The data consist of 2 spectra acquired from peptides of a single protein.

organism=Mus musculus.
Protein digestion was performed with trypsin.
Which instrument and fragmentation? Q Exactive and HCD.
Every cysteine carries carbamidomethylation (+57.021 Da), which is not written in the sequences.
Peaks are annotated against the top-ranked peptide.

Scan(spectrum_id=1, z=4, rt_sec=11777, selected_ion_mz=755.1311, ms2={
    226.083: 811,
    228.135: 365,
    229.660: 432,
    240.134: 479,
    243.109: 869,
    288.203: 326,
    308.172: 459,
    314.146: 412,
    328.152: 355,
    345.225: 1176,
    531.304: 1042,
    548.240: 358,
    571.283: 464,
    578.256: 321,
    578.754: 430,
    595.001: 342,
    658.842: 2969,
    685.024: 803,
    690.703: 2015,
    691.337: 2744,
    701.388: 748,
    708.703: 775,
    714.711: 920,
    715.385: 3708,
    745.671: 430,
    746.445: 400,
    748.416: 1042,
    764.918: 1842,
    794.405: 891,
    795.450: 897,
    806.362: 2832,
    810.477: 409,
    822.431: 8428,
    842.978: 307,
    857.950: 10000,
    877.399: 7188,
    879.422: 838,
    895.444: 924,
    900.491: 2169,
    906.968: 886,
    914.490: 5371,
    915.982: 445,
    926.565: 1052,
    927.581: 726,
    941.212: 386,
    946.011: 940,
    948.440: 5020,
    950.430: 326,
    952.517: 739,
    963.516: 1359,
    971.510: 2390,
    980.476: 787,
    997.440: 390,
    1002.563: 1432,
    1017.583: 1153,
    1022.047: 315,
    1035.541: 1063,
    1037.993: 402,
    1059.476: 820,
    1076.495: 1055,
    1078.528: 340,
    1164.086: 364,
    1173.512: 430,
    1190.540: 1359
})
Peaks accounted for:
y2	288.203
y3	345.225
y4	531.304
y5	691.337
y6	806.362
y7	877.399
y8	948.440
y9	1076.495
y10	1190.540
b11 2+	658.842
b12 2+	715.385
b13 2+	764.918
b14 2+	822.431
b15 2+	857.950
b16 2+	914.490
b17 2+	971.510
b18 2+	1035.541
b18 3+	690.703
b21 2+	1164.086
y9-NH3	1059.476
y10-NH3	1173.512
internal LN	228.135
internal NQ	243.109
internal NQA	314.146
Peptide: VFRERESLNANIVDAINQAADCWGIR
Probability: 99%
Other candidates: none found

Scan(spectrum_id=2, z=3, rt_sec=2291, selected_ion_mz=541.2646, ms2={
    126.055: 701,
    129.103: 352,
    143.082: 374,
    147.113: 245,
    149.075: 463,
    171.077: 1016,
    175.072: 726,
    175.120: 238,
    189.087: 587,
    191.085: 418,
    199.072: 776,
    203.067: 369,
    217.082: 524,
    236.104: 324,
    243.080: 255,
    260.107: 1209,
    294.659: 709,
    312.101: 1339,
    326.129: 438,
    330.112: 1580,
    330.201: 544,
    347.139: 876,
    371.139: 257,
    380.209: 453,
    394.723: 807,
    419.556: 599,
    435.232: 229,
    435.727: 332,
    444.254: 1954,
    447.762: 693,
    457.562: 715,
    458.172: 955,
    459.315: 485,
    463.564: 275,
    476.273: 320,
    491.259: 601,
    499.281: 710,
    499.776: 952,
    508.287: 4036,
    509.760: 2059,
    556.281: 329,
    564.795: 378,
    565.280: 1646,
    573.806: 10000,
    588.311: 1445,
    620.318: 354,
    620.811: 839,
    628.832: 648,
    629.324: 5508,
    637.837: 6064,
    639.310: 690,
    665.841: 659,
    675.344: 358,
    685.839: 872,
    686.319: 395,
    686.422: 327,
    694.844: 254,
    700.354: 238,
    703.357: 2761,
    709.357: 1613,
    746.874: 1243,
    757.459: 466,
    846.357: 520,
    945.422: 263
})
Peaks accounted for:
y1	147.113
y3	459.315
y5 2+	330.201
y6 2+	394.723
y7 2+	444.254
y8 2+	508.287
y9 2+	573.806
y10 2+	637.837
y11 2+	703.357
y12 2+	746.874
b2	217.082
y1-H2O	129.103
y8-H2O 2+	499.281
y8-NH3 2+	499.776
y10-H2O 2+	628.832
y10-NH3 2+	629.324
y11-NH3 2+	694.844
b2-H2O	199.072
b3-H2O	330.112
b4-H2O	458.172
a2	189.087
internal MQ	260.107
internal SMQ	347.139
Peptide: ESMQMQVEAERRK
Probability: 99%
Other candidates: none found

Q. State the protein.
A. Stomatin-like protein 2, mitochondrial (Stoml2, Q99JB2).

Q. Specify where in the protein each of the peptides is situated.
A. VFRERESLNANIVDAINQAADCWGIR (146-171), ESMQMQVEAERRK (188-200).

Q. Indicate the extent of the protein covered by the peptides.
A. The peptides cover 39 of the 353 residues, i.e. 11%.